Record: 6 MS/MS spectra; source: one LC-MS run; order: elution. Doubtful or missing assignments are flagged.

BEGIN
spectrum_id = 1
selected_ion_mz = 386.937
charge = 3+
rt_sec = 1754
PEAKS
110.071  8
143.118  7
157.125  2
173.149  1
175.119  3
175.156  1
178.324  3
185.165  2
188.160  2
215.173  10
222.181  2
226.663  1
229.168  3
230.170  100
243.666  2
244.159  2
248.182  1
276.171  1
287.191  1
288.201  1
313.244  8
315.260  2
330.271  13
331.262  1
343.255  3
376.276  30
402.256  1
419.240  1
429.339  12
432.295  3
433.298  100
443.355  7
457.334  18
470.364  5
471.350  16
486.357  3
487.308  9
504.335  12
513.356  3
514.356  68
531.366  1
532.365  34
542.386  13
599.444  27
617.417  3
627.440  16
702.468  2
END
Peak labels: 376.276 (y1 +K[TMT6plex]), 433.298 (y2 +G), 532.365 (y3 +V), 702.468 (y5 +GI), 457.334 (b2 +K[TMT6plex]V), 229.168 (b2 2+), 514.356 (b3 +G), 627.440 (b4 +I), 330.271 (a1), 429.339 (a2), 486.357 (a3), 599.444 (a4), 230.170 (intact tag)
Interpretation: K[TMT6plex]VGIVGK[TMT6plex]
Certainty: 0.65
Also possible: n/a

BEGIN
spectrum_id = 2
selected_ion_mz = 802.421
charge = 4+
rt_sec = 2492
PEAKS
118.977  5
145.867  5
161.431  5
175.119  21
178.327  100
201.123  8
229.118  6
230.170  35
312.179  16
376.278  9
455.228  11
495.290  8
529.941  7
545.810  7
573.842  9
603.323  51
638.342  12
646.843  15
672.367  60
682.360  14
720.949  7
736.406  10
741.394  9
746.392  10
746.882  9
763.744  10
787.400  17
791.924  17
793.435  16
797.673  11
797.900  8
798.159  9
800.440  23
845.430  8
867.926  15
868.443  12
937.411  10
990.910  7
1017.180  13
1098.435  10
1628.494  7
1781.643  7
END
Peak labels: 175.119 (y1 +R), 672.367 (y6), 787.400 (y7 +N[Deamidated]), 638.342 (y9 2+ +K[TMT6plex]M), 736.406 (y11 2+ +PV), 800.440 (y12 2+ +Q), 495.290 (b5 2+), 545.810 (b6 2+ +T), 603.323 (b7 2+ +D), 646.843 (b8 2+ +S), 682.360 (b9 2+ +A), 746.392 (b10 2+ +Q), 867.926 (b12 2+ +DQ), 845.430 (b17 3+), 455.228 (y4-NH3), 791.924 (y12-NH3 2+), 797.673 (p-H2O 4+), 797.900 (p-NH3 4+), 201.123 (int. SL), 230.170 (intact tag)
Interpretation: [TMT6plex]-EK[TMT6plex]GSETDSAQDQPVK[TMT6plex]MN[Deamidated]SLPAER as its M+1 isotope
Certainty: 0.85
Also possible: n/a
Modified residues: a TMT 6/10/11-plex tag on the N-terminus, a TMT 6/10/11-plex tag on K2, a TMT 6/10/11-plex tag on K15 and deamidation on N17 | Explained intensity: 56% | Protein: Glycylpeptide N-tetradecanoyltransferase 1 (NMT1, P30419) | Location: 66-88

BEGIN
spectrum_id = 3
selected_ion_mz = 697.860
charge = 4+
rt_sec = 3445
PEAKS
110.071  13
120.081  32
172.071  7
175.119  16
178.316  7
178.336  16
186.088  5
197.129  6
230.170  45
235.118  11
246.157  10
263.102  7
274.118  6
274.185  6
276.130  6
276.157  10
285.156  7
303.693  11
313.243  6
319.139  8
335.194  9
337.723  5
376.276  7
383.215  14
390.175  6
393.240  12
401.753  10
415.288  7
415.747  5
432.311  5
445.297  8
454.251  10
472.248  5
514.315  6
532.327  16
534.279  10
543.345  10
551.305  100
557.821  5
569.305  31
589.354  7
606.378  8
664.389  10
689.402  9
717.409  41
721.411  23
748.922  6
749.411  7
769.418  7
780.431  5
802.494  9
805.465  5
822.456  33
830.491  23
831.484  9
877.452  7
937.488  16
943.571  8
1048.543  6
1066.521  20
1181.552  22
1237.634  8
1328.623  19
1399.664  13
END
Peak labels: 175.119 (y1 +R), 246.157 (y2 +A), 383.215 (y3 +H), 454.251 (y4 +A), 551.305 (y5 +P), 276.157 (y5 2+), 664.389 (y6 +L), 721.411 (y7 +G), 822.456 (y8 +T), 937.488 (y9 +D), 1066.521 (y10 +E), 1181.552 (y11 +D), 1328.623 (y12 +F), 1399.664 (y13 +A), 532.327 (b3 +SSK[TMT6plex]), 589.354 (b4 +G), 717.409 (b5 +Q), 830.491 (b6 +I), 415.747 (b6 2+), 943.571 (b7 +I), 557.821 (b9 2+ +GN), 534.279 (y5-NH3), 514.315 (b3-H2O), 802.494 (a6), 172.071 (int. GN), 186.088 (int. GQ), 263.102 (int. FD), 285.156 (int. IGN), 319.139 (int. GNF), 390.175 (int. NFQ), 415.288 (int. K[TMT6plex]G), 445.297 (int. SK[TMT6plex]), 543.345 (int. K[TMT6plex]GQ), 110.071 (Imm-H), 120.081 (Imm-F), 230.170 (intact tag)
Interpretation: SSK[TMT6plex]GQIIGNFQAFDEDTGLPAHAR
Certainty: 0.99
Also possible: n/a
Modified residues: a TMT 6/10/11-plex tag on K3 | Explained intensity: 72% | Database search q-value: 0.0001 | Protein: Desmoglein-2 (DSG2, Q14126) | Location: 404-427

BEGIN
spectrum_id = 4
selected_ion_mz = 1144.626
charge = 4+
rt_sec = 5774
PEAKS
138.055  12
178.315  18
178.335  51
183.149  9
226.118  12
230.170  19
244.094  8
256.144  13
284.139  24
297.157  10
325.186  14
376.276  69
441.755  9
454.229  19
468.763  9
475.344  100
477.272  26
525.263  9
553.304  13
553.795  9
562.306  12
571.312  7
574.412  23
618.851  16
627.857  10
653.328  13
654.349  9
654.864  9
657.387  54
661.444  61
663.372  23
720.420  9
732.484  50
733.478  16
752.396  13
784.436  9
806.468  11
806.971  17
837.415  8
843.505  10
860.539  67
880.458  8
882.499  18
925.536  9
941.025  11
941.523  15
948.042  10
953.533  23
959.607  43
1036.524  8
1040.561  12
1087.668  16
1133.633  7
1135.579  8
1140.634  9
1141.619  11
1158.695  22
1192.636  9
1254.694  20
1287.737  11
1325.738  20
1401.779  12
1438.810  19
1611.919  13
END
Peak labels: 376.276 (y1 +K[TMT6plex]), 475.344 (y2 +V), 574.412 (y3 +V), 661.444 (y4 +S), 732.484 (y5 +A), 860.539 (y6 +Q), 959.607 (y7 +V), 1087.668 (y8 +Q), 1158.695 (y9 +A), 1287.737 (y10 +E), 1401.779 (y11 +N), 1611.919 (y13 +PL), 806.468 (y13 2+), 948.042 (y15 2+ +PW), 657.387 (b5), 882.499 (b7 +PQ), 441.755 (b7 2+), 953.533 (b8 +A), 477.272 (b8 2+), 1040.561 (b9 +S), 1141.619 (b10 +T), 571.312 (b10 2+), 1254.694 (b11 +L), 627.857 (b11 2+), 1325.738 (b12 +A), 663.372 (b12 2+), 1438.810 (b13 +L), 941.025 (b17 2+), 1135.579 (b20 2+ +TQC[Carbamidomethyl]), 843.505 (y6-NH3), 468.763 (b8-NH3 2+), 562.306 (b10-H2O 2+), 618.851 (b11-H2O 2+), 654.864 (b12-NH3 2+), 925.536 (a8), 226.118 (int. PQ), 244.094 (int. NE), 256.144 (int. PW-CO), 284.139 (int. PW), 297.157 (int. PQA), 325.186 (int. PLN), 454.229 (int. PLNE), 525.263 (int. PLNEA), 653.328 (int. PLNEAQ), 230.170 (intact tag), 806.971 (y13 2+ isotope), 941.523 (b17 2+ isotope)
Interpretation: K[TMT6plex]GAGNPQASTLALQSNITQC[Carbamidomethyl]LLGQPWPLNEAQVQASVVK[TMT6plex]
Certainty: 0.99
Also possible: n/a
Modified residues: a TMT 6/10/11-plex tag on K1, carbamidomethylation on C20 and a TMT 6/10/11-plex tag on K39 | Explained intensity: 82% | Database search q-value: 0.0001 | Protein: Treacle protein (TCOF1, Q13428) | Location: 1279-1317

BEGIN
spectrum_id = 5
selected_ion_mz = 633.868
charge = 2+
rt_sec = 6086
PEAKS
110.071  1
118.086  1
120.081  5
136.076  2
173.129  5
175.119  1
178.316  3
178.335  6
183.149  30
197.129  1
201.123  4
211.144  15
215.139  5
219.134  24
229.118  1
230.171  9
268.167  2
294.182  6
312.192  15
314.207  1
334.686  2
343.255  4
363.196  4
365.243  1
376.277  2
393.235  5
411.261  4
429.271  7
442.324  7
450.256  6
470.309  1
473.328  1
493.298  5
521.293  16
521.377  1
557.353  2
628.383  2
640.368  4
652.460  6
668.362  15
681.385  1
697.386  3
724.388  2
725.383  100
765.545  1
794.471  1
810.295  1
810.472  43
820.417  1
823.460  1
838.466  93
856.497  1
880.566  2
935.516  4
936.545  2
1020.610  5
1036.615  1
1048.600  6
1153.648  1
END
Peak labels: 118.086 (y1 +V), 219.134 (y2 +T), 429.271 (y4 +PI), 393.235 (b1 +[TMT6plex]-Y), 450.256 (b2 +G), 521.293 (b3 +A), 668.362 (b4 +F), 725.383 (b5 +G), 838.466 (b6 +L), 935.516 (b7 +P), 1048.600 (b8 +I), 201.123 (y2-H2O), 314.207 (y3-H2O), 411.261 (y4-H2O), 856.497 (y9-H2O), 365.243 (a1), 493.298 (a3), 640.368 (a4), 697.386 (a5), 810.472 (a6), 1020.610 (a8), 183.149 (int. LP-CO), 197.129 (int. IT-H2O), 211.144 (int. LP), 215.139 (int. IT), 268.167 (int. GLP), 294.182 (int. PIT-H2O), 312.192 (int. PIT), 120.081 (Imm-F), 136.076 (Imm-Y), 230.171 (intact tag)
Interpretation: [TMT6plex]-YGAFGLPITV
Certainty: 0.99
Also possible: n/a
Modified residues: a TMT 6/10/11-plex tag on the N-terminus | Explained intensity: 87% | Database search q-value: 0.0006 | Protein: Glutathione S-transferase kappa 1 (GSTK1, Q9Y2Q3) | Location: 178-187

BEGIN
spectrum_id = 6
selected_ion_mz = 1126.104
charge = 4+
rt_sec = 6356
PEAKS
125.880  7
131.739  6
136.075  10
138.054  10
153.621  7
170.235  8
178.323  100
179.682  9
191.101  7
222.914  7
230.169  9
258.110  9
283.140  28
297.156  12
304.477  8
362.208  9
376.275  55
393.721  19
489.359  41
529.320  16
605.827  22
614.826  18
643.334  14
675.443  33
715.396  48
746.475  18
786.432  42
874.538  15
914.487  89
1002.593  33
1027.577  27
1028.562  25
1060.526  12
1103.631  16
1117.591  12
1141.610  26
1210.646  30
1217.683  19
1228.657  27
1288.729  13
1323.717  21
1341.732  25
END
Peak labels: 376.275 (y1 +K[TMT6plex]), 489.359 (y2 +I), 675.443 (y3 +W), 746.475 (y4 +A), 874.538 (y5 +Q), 1002.593 (y7 +GA), 1103.631 (y8 +T), 1217.683 (y9 +N), 1288.729 (y10 +A), 529.320 (b3 +[TMT6plex]-IDA), 715.396 (b4 +W), 786.432 (b5 +A), 914.487 (b6 +Q), 1027.577 (b7 +L), 1141.610 (b8 +N), 1228.657 (b9 +S), 1341.732 (b10 +I), 1210.646 (b9-H2O), 1323.717 (b10-H2O), 258.110 (int. QE), 283.140 (int. PGQ), 230.169 (intact tag)
Interpretation: [TMT6plex]-IDAWAQLNSIPGQFTGSTGVQVLTQEQLANTGAQAWIK[TMT6plex] as its M+1 isotope
Certainty: 0.90
Also possible: n/a
Modified residues: a TMT 6/10/11-plex tag on the N-terminus and a TMT 6/10/11-plex tag on K38 | Explained intensity: 66% | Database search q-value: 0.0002 | Protein: Protein SON (SON, P18583) | Location: 2257-2294

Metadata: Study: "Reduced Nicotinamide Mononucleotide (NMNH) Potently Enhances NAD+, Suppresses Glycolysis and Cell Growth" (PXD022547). Sampled organism(s): Homo sapiens. The protease here was trypsin. Instrument: Orbitrap Fusion Lumos (fragmentation by HCD).